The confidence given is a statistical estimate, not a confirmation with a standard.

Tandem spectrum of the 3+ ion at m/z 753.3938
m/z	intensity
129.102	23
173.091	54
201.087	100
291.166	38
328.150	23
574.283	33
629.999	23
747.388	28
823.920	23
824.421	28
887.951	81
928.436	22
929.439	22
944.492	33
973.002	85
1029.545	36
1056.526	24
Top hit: AELGLGASDLFKKPEQPADSGK [0.90]
Modifications: none; Chemical formula: C99H160N26O34; Monoisotopic mass: 2257.1590 Da; Precursor error: +0.2 ppm; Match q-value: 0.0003; Measured neutral mass: 2257.160 Da; Order not fixed by the main ion series: A1-E2, G6-A7, S8-K12, P14-Q16, P17-D19, S20-K22
Peak assignments:
| m/z | ion |
|---|---|
| 201.087 | b2 |
| 973.002 | y19 2+ |
| 887.951 | y17 2+ |
| 173.091 | a2 |
| 291.166 | y3 |
| 1029.545 | y20 2+ |
| 574.283 | y6 |
| 944.492 | y18 2+ |
| 747.388 | parent-H2O 3+ |
| 824.421 | y15 2+ isotope |
| 1056.526 | y10 |
| 823.920 | y15 2+ |
| 129.102 | y1-H2O |
| 929.439 | y9 isotope |
| 928.436 | y9 |

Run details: The sample: material: biological traces on historical clothing; extract: SDS-PAGE single band, trypsin digest. Peptides were produced with trypsin as the protease. The peptides were measured on Orbitrap Astral.